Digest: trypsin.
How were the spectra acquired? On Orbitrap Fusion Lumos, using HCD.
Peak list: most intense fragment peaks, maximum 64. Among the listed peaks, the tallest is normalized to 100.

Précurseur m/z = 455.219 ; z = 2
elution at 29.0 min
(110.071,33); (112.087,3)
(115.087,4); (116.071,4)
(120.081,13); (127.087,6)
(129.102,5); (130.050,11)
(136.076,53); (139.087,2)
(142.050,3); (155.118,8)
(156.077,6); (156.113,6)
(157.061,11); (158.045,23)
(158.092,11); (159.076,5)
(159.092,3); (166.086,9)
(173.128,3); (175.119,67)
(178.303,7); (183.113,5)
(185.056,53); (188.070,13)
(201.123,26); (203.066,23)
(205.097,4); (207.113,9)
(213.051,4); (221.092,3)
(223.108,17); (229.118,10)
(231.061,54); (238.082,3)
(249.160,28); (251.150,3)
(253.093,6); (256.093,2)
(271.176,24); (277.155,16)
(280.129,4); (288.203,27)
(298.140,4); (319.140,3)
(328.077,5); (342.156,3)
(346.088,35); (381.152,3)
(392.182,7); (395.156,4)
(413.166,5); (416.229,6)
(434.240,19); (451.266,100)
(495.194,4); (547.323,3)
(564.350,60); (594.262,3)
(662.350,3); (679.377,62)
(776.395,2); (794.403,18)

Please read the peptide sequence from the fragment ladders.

A precursor at m/z 455.219 with charge 2+ means a neutral mass of 908.423 Da.

Reading from the C-terminal end, the y series starts at water plus a proton (19.018):
y1 175.119: +156.101 = R
y2 288.203: +113.084 = L/I
y3 451.266: +163.063 = Y
y4 564.350: +113.084 = L/I
y5 679.377: +115.027 = D
y6 794.403: +115.026 = D
What is left from the last y ion to MH+: 115.03 = possibly D

b ions in order from the N-terminus, measured from a proton (1.007):
b2 231.061: +230.054 = possibly D + D
b3 346.088: +115.027 = D

So far the sequence reads [115.03 Da]DDLYLR, with masses in place of the unread parts. L stands for leucine or isoleucine, which have the same mass.

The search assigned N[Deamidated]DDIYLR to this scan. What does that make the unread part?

Gap 115.03 -> N[Deamidated] (115.027)
The whole peptide comes to 908.424 Da, against 908.423 measured.

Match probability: 99%
Labelled peaks:
* 451.27 = y3
* 175.12 = y1
* 679.38 = y5
* 564.35 = y4
* 231.06 = b2
* 136.08 = imm. Y
* 346.09 = b3
* 249.16 = IY-CO internal
* 288.20 = y2
* 201.12 = DI-CO internal
* 271.18 = y2-NH3
* 203.07 = a2
* 434.24 = y3-NH3
* 794.40 = y6
* 277.16 = IY internal
* 158.09 = y1-NH3
* 229.12 = DI internal
* 392.18 = DIY internal
* 328.08 = b3-H2O
* 213.05 = b2-H2O
* 112.09 = imm. R-NH3
* 662.35 = y5-NH3
* 547.32 = y4-NH3
* 776.40 = y6-H2O